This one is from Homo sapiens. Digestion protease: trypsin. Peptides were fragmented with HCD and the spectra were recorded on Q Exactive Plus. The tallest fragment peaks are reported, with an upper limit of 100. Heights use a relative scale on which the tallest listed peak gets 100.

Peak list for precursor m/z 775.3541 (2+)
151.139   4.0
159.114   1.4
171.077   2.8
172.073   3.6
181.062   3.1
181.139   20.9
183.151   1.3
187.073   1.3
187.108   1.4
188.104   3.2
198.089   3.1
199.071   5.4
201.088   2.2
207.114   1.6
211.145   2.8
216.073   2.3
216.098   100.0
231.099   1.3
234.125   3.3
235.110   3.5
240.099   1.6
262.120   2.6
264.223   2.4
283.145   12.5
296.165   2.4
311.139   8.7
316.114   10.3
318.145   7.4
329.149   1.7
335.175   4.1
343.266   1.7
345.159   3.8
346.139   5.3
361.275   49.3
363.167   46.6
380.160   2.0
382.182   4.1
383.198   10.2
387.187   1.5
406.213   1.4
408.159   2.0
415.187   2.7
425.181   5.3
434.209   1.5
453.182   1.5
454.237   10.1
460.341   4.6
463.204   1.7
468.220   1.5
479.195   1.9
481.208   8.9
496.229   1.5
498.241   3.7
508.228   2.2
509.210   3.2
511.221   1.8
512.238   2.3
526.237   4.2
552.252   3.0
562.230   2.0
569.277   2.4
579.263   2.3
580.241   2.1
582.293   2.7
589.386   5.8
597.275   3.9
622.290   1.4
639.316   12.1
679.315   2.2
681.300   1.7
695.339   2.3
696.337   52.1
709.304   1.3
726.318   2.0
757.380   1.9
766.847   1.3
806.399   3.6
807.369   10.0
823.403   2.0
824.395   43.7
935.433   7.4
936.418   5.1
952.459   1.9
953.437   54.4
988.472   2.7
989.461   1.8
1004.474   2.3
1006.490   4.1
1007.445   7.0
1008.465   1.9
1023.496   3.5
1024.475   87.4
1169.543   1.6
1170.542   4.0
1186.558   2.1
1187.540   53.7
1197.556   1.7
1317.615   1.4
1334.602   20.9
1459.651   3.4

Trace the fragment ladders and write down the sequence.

A neutral mass of 1548.694 Da follows from the precursor at m/z 775.3541 with charge 2+.

The y ladder begins at 19.018 (water plus a proton) and is read from the C-terminus:
y1 181.139: +162.121 = R(+6.02)
y2 296.165: +115.026 = D
y3 383.198: +87.033 = S
y4 454.237: +71.039 = A
y5 582.293: +128.056 = Q
y6 639.316: +57.023 = G
y7 696.337: +57.021 = G
y8 824.395: +128.058 = Q
y9 953.437: +129.042 = E
y10 1024.475: +71.038 = A
y11 1187.540: +163.065 = Y
y12 1334.602: +147.062 = F
Subtract the last y ion from the whole peptide (MH+): 215.10 = a gap that may be N + T, or Q + S (this step gives no order)

Starting from a proton (1.007), the b series reads from the N-terminus:
b2 216.098: +215.091 = a gap that may be N + T, or Q + S (this step gives no order)
b3 363.167: +147.069 = F

These singly charged ions give only part of the sequence: [gap 215.091]FYAEQGGQASDR(+6.02).

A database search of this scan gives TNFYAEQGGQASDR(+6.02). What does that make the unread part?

TN weighs 215.091, for the gap of 215.091.
The whole peptide comes to 1548.690 Da, against 1548.694 measured.

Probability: 0.99
Explained peaks: 181.14: y(1), 188.10: a(2), 198.09: b(2)-H2O, 199.07: b(2)-NH3, 201.09: int AE, 207.11: int YA-CO, 216.10: b(2), 234.13: int NF-CO, 235.11: int YA, 262.12: int NF, 283.15: int FY-CO, 296.17: y(2), 311.14: int FY, 329.15: int AEQ, 335.18: a(3), 345.16: b(3)-H2O, 346.14: b(3)-NH3, 363.17: b(3), 383.20: y(3), 425.18: int NFY, 454.24: y(4), 468.22: y(9)-H2O++, 511.22: int FYAE, 580.24: b(5)-NH3, 582.29: y(5), 622.29: y(6)-NH3, 639.32: y(6), 679.32: y(7)-NH3, 696.34: y(7), 807.37: y(8)-NH3, 824.40: y(8), 935.43: y(9)-H2O, 936.42: y(9)-NH3, 953.44: y(9), 1007.45: y(10)-NH3, 1024.48: y(10), 1187.54: y(11), 1334.60: y(12)